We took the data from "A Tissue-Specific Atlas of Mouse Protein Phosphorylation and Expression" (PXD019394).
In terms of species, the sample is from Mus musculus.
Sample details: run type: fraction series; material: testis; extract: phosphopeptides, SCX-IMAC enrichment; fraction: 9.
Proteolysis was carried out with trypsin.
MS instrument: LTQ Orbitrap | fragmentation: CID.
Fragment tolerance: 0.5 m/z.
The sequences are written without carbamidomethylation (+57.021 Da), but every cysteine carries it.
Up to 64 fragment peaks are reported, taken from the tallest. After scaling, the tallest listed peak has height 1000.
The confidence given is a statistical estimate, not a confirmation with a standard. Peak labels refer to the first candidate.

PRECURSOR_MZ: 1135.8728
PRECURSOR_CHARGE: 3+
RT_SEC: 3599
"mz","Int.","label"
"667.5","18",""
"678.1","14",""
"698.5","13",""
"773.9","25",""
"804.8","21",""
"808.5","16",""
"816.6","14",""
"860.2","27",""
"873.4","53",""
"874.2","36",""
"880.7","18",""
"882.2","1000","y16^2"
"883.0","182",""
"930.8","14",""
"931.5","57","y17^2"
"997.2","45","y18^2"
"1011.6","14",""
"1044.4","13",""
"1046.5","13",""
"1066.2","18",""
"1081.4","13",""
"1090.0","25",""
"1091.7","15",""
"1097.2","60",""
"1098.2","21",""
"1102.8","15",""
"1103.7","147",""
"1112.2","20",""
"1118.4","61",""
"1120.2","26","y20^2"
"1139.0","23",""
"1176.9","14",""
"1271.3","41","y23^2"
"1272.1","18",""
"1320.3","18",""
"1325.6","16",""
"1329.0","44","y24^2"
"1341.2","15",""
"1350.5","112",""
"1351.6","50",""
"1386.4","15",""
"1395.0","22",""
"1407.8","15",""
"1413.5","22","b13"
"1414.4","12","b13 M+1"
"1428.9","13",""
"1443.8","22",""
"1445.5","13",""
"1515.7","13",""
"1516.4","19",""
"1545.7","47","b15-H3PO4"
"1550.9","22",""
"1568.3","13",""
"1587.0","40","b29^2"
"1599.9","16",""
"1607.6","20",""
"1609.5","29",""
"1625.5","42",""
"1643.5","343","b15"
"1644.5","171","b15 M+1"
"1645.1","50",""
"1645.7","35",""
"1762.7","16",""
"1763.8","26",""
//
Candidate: AHS[Phospho]SSSLDSQSFVMVPPTDEVAQNLHTLISK (toss-up, 40%); or AHSS[Phospho]SSLDSQSFVMVPPTDEVAQNLHTLISK (long shot, 15%); or AHSSS[Phospho]SLDSQSFVMVPPTDEVAQNLHTLISK (long shot, 15%); or AHSSSS[Phospho]LDSQSFVMVPPTDEVAQNLHTLISK (long shot, 10%)
From protein: Spatacsin (Spg11, Q3UHA3)
Residues: 1940-1970
Protein's organism: Mus musculus
Precursor neutral mass: 3404.597 Da